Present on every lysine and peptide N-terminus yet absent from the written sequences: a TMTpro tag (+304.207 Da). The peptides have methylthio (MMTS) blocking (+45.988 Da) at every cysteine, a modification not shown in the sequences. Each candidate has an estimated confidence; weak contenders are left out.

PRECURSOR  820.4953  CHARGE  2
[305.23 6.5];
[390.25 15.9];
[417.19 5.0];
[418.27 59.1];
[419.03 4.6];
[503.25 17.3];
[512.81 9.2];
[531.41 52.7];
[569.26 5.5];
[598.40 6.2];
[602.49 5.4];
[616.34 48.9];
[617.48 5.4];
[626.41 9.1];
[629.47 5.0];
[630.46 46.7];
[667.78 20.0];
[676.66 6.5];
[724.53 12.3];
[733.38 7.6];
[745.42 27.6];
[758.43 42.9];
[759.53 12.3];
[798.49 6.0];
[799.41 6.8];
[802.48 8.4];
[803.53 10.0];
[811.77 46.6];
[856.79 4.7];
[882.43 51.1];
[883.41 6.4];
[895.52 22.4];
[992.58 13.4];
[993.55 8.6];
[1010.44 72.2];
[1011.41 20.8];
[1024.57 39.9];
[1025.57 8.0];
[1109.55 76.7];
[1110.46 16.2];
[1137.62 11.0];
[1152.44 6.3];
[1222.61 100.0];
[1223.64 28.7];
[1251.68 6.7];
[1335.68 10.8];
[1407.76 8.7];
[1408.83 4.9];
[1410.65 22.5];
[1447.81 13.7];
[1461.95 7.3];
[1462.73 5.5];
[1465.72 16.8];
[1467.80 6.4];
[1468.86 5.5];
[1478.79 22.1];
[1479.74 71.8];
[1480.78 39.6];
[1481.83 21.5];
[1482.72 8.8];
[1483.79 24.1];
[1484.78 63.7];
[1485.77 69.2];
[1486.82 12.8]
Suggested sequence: LLVQHEINTLR (0.99)
Mods: only the fixed ones; Chemical formula: C67[13C]7H127N19[15N]2O20; Calculated mass: 1638.9742 Da; Precursor error: +1.1 ppm; Intensity explained: 65%; Bond coverage: 9 of 10; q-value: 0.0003; Precursor neutral mass: 1638.976 Da; Residues whose order the peaks leave open: T9-L10
Annotated peaks:
| m/z | ion |
|---|---|
| 390.25 | a1 |
| 418.27 | b1 |
| 503.25 | y4 |
| 512.81 | b6^2+ |
| 531.41 | b2 |
| 569.26 | b7^2+ |
| 598.40 | y5-H2O |
| 602.49 | a3 |
| 616.34 | y5 |
| 617.48 | y5 M+1 |
| 626.41 | b8^2+ |
| 630.46 | b3 |
| 733.38 | b10^2+ |
| 745.42 | y6 |
| 758.43 | b4 |
| 759.53 | b4 M+1 |
| 811.77 | precursor-H2O^2+ |
| 882.43 | y7 |
| 883.41 | y7 M+1 |
| 895.52 | b5 |
| 992.58 | y8-H2O |
| 993.55 | y8-H2O M+1 |
| 1010.44 | y8 |
| 1011.41 | y8 M+1 |
| 1024.57 | b6 |
| 1025.57 | b6 M+1 |
| 1109.55 | y9 |
| 1110.46 | y9 M+1 |
| 1137.62 | b7 |
| 1222.61 | y10 |
| 1223.64 | y10 M+1 |
| 1251.68 | b8 |
| 1335.68 | b9-NH3 |
| 1447.81 | b10-H2O |
| 1465.72 | b10 |

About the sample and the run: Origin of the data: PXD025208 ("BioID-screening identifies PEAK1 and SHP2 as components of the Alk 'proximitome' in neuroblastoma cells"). Sample origin: Homo sapiens. Sample conditions: strain: neuroblastoma cell line expressing inducible ALK-BirA*; material: cells; extract: streptavidin pull-down of biotinylated proteins. The digest was prepared with trypsin. Peptides were fragmented with CID and the spectra were recorded on Orbitrap Fusion Lumos. Expect fragment mass errors of up to 0.5 m/z.